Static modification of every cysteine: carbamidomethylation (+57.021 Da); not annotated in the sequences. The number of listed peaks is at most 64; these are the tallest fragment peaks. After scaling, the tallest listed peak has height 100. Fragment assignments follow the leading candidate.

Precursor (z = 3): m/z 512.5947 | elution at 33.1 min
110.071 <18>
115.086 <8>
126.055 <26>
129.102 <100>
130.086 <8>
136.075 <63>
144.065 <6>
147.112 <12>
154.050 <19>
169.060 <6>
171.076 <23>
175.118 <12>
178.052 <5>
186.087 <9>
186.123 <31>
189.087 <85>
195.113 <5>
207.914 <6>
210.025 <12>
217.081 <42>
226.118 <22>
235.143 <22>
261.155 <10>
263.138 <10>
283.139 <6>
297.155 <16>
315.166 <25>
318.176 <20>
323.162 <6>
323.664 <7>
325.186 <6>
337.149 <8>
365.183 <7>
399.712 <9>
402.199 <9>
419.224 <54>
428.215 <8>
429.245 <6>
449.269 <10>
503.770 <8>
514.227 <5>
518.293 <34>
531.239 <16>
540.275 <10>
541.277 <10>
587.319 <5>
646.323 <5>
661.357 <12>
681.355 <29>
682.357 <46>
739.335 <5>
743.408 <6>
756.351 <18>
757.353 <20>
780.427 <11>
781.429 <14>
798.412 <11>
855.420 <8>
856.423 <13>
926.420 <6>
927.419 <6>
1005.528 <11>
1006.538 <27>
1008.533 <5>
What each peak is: 129.102 (y1-H2O) | 130.086 (y1-NH3) | 136.075 (Imm-Y) | 147.112 (y1) | 186.123 (internal-GK) | 189.087 (a2) | 217.081 (b2) | 226.118 (internal-PQ) | 235.143 (internal-VY-CO) | 261.155 (y2) | 263.138 (internal-VY) | 297.155 (internal-EGK-H2O) | 315.166 (internal-EGK) | 318.176 (y3) | 325.186 (internal-PQV) | 402.199 (b4) | 419.224 (y4) | 428.215 (b8 2+) | 518.293 (y5) | 531.239 (b5) | 587.319 (internal-PQVYV) | 681.355 (y6) | 756.351 (b7) | 780.427 (y7) | 855.420 (b8) | 1005.528 (y9)
Candidate peptides:
- SEGKEPQVYVTGNK [0.99]
Modified residues: none; Formula: C66H106N18O24; Monoisotopic mass: 1534.7627 Da; Share of listed intensity explained: 61%; Species: Amycolatopsis mediterranei; Observed mass: 1534.762 Da

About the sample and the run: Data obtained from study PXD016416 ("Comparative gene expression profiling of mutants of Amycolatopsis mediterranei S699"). Sampled organism(s): Amycolatopsis mediterranei S699. Sample details: material: cells. The digestion used trypsin. What were the spectra measured on? Q Exactive.